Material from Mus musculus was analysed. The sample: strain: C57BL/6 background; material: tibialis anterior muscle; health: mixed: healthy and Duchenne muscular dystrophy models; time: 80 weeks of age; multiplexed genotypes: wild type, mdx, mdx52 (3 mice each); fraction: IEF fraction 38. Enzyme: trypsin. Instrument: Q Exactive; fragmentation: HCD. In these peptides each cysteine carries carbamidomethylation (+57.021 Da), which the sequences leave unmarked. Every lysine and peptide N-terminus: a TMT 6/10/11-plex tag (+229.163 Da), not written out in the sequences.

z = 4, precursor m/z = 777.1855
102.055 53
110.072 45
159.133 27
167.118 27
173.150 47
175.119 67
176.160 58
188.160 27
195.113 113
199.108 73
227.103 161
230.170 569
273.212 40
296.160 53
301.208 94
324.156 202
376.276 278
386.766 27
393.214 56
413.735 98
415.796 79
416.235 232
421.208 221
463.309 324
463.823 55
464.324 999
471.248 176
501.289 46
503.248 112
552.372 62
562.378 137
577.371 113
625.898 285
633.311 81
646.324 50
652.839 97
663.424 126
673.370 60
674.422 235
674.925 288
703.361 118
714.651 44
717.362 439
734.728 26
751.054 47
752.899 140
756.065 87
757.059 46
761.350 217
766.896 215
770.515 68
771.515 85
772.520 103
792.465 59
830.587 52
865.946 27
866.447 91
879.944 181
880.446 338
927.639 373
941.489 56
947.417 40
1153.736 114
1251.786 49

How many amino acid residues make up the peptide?
It contains 20 residues.

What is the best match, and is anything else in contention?
* ADTEN(+0.98)GEKEVPEPPPEPPKK 99%

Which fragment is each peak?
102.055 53 immonium E
110.072 45 ?
159.133 27 ?
167.118 27 internal PP-28
173.150 47 ?
175.119 67 ?
176.160 58 ?
188.160 27 ?
195.113 113 internal PP
199.108 73 internal PE-28
227.103 161 internal PE
230.170 569 whole tag
273.212 40 a_1
296.160 53 ?
301.208 94 b_1
324.156 202 internal PEP
376.276 278 y_1
386.766 27 ?
393.214 56 ?
413.735 98 ?
415.796 79 y_3^2+
416.235 232 b_2
421.208 221 internal PEPP
463.309 324 ?
463.823 55 ?
464.324 999 y_4^2+
471.248 176 ?
501.289 46 ?
503.248 112 ?
552.372 62 internal PPK
562.378 137 ?
577.371 113 y_6^2+
625.898 285 y_7^2+
633.311 81 ?
646.324 50 b_4
652.839 97 b_8^2+
663.424 126 ?
673.370 60 internal GEKE
674.422 235 y_8^2+
674.925 288 y_8^2+ M+1
703.361 118 ?
714.651 44 ?
717.362 439 b_9^2+
734.728 26 ?
751.054 47 ?
752.899 140 ?
756.065 87 ?
757.059 46 ?
761.350 217 b_5
766.896 215 b_10^2+
770.515 68 ?
771.515 85 ?
772.520 103 ?
792.465 59 ?
830.587 52 y_3
865.946 27 ?
866.447 91 ?
879.944 181 b_12^2+
880.446 338 b_12^2+ M+1
927.639 373 y_4
941.489 56 ?
947.417 40 b_7
1153.736 114 y_6
1251.786 49 ?

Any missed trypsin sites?
n = 2; after K8 and K19.

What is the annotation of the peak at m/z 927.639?
You are looking at y_4 at m/z 927.639, which corresponds to the last 4 residues (PPKK), charge 1+.